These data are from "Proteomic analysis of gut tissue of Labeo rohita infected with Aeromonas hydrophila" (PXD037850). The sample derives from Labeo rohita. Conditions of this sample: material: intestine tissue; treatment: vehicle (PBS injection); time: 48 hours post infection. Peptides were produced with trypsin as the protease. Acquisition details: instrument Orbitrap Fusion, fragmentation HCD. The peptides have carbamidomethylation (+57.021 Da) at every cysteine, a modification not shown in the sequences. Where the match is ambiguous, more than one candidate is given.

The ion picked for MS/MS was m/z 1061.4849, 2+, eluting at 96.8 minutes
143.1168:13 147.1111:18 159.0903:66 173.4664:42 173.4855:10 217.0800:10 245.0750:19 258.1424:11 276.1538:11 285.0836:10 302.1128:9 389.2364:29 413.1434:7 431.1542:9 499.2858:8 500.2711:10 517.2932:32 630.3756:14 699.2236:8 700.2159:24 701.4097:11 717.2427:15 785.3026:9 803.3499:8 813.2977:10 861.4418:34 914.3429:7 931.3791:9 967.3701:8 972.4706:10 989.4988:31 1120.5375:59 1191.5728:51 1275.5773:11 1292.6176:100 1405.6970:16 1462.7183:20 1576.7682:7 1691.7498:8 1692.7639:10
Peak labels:
| m/z | ion |
|---|---|
| 147.1111 | y1 +K |
| 276.1538 | y2 +E |
| 389.2364 | y3 +L |
| 517.2932 | y4 +Q |
| 630.3756 | y5 +L |
| 701.4097 | y6 +A |
| 861.4418 | y7 +C |
| 989.4988 | y8 +Q |
| 1120.5375 | y9 +M |
| 1191.5728 | y10 +A |
| 1292.6176 | y11 +T |
| 1405.6970 | y12 +L |
| 1462.7183 | y13 +G |
| 1576.7682 | y14 +N |
| 245.0750 | b2 +DE |
| 431.1542 | b3 +W |
| 717.2427 | b6 +DNG |
| 931.3791 | b8 +LT |
| 258.1424 | y2-H2O |
| 499.2858 | y4-H2O |
| 500.2711 | y4-NH3 |
| 972.4706 | y8-NH3 |
| 413.1434 | b3-H2O |
| 699.2236 | b6-H2O |
| 700.2159 | b6-NH3 |
| 813.2977 | b7-NH3 |
| 914.3429 | b8-NH3 |
| 217.0800 | a2 |
| 302.1128 | internal WD |
| 159.0903 | imm(W) |
Ranking:
1) DEWDNGLTAMQCALQLEK (prob. 99%)
Modifications: only the fixed ones | Precursor mass error: +2.1 ppm | Intensity explained: 84% | Precursor neutral mass: 2120.955 Da | Order not shown by the fragments: D1-E2